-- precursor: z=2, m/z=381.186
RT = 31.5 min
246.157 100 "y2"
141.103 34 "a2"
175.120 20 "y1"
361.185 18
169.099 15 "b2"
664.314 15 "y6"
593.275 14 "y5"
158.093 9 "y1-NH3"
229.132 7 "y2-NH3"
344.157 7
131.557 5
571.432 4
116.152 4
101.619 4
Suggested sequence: PASEMAR (confidence 98%)
Mods: none; Chemical formula: C30H52N10O11S; Calculated monoisotopic mass: 760.3538 Da; Explained intensity: 84%; Source protein: Endoplasmic reticulum resident protein 29 (Erp29, P57759); Protein positions: 219-225; Taxon: Mus musculus; Peptide ends: one end was not made by the enzyme

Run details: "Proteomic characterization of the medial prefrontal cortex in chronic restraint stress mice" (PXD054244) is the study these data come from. Sample: Mus musculus. The peptides come from proteins digested with trypsin. Data acquired on Orbitrap Fusion Lumos.